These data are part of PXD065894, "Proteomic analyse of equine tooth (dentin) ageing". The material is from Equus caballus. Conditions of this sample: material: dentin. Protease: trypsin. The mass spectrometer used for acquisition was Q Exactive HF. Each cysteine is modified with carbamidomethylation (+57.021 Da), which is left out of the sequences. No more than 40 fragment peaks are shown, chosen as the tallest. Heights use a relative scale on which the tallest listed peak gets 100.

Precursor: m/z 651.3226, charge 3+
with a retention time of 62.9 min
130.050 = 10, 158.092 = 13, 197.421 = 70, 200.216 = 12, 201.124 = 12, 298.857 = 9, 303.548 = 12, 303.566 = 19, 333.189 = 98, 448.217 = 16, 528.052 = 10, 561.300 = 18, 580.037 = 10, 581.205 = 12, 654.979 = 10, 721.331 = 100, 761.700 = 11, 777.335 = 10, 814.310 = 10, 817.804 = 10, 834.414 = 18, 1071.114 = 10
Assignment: DLKQEDFELLCLDGTR - probable
Chemical formula: C83H134N22O30S
Calculated monoisotopic mass: 1950.9357 Da
Share of listed intensity explained: 55%
Backbone bonds with an ion: 5 of 15
Order not fixed by the main ion series: D1-L9, G14-R16
Peak annotations:
333.189  y3
448.217  y4
561.300  y5
721.331  y6
834.414  y7
158.092  y1-NH3
201.124  a2